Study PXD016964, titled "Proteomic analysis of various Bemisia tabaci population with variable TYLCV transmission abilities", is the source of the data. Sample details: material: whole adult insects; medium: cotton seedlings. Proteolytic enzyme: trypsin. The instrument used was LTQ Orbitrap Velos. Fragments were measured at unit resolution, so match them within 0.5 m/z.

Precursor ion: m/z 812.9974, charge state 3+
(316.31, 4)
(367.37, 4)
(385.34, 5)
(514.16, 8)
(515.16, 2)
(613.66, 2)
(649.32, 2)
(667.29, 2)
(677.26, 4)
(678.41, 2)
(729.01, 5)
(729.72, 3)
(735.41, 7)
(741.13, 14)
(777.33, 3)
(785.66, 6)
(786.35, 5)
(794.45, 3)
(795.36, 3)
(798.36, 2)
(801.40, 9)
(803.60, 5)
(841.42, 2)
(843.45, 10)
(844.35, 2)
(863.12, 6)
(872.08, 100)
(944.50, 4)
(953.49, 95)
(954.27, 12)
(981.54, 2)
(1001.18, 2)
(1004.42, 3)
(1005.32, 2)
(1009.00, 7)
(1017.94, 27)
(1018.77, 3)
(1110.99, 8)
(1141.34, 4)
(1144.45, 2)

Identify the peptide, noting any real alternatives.
ESWEYGDNTEDDAEEFGMGKK (very high, 99%)

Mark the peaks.
514.16,b4-H2O
515.16,b4-H2O 13C
613.66,y11++
677.26,b5-H2O
729.01,y13++
741.13,y19+++
843.45,y15++
872.08,y16++
944.50,y17-H2O++
953.49,y17++
981.54,b8
1009.00,y18-H2O++
1017.94,y18++
1110.99,y19++

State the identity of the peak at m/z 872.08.
At m/z 872.08 the ion is y16++, which denotes the last 16 residues (GDNTEDDAEEFGMGKK), charge 2+.